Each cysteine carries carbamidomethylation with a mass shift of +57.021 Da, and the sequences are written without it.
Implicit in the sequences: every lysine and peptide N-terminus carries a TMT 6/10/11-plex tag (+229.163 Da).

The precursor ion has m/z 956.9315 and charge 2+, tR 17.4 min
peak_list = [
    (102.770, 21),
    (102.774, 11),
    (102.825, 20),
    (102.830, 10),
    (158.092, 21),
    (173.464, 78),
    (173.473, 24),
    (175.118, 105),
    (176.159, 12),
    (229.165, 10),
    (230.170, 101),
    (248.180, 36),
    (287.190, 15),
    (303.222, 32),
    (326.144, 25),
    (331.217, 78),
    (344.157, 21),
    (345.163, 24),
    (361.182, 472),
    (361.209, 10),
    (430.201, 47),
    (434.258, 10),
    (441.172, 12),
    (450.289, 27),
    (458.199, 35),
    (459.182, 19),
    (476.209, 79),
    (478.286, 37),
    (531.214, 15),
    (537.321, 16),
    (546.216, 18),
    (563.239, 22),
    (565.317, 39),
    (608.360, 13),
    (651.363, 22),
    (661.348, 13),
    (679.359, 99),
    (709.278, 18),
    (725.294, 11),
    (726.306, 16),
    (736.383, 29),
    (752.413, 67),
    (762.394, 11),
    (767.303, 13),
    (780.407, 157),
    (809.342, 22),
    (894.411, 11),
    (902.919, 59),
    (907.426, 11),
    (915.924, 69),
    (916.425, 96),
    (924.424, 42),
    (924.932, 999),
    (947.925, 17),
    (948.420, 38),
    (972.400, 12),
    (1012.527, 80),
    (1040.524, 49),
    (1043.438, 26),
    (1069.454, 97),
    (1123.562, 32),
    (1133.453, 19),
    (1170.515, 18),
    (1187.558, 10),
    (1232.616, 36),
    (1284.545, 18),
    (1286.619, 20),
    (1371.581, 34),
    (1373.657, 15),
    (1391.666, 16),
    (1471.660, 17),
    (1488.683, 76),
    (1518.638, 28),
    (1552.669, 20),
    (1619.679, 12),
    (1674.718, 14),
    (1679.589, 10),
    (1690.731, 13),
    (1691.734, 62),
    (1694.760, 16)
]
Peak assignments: 158.092 -> y1-NH3, 175.118 -> y1, 230.170 -> cleaved tag, 303.222 -> a1, 331.217 -> b1, 344.157 -> y3-NH3, 361.182 -> y3, 450.289 -> a2, 458.199 -> y4-H2O, 459.182 -> y4-NH3, 476.209 -> y4, 478.286 -> b2, 537.321 -> a3, 546.216 -> y5-NH3, 563.239 -> y5, 565.317 -> b3, 651.363 -> a4, 661.348 -> b4-H2O, 679.359 -> b4, 709.278 -> y6-NH3, 726.306 -> y6, 752.413 -> a5, 762.394 -> b5-H2O, 780.407 -> b5, 809.342 -> y7-CH4SO, 924.932 -> precursor-CH4SO++, 947.925 -> precursor-H2O++, 948.420 -> precursor-NH3++, 972.400 -> y8-CH4SO, 1012.527 -> a7, 1040.524 -> b7, 1069.454 -> y9-CH4SO, 1123.562 -> b8-CH4SO, 1133.453 -> y9, 1187.558 -> b8, 1284.545 -> y11-CH4SO, 1286.619 -> b9-CH4SO, 1371.581 -> y12-CH4SO, 1373.657 -> b10-CH4SO, 1488.683 -> b11-CH4SO, 1518.638 -> y13-CH4SO, 1552.669 -> b11
Best hit: TFSNTPYM[Oxidation]YSN[Deamidated]GER - high, 99%
Modified residues: oxidation on M8 and deamidation on N11; Formula: C80[13C]4H122N19[15N]O29S; Calculated monoisotopic mass: 1911.8512 Da; Precursor error: -1.4 ppm; Explained intensity: 76%; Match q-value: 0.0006; Protein match: Cellobiose dehydrogenase-like protein (CTHT_0022390, G0S434); Residues: 425-438; Stretches of unproven order: P6-Y7, G12-E13

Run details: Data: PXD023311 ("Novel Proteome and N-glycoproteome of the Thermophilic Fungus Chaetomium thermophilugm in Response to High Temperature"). Organism of origin: Thermochaetoides thermophila. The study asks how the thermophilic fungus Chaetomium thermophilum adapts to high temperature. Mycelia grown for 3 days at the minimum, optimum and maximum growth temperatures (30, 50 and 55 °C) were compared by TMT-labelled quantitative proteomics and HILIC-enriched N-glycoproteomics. The sample: strain: CGMCC 3.17990; material: mycelium; medium: CCM medium; time: 3 days growth; temperature: 30, 50 and 55 °C mixed in one TMT set; fraction: 16. Proteolysis: trypsin. Run on Q Exactive Plus, fragmented with HCD.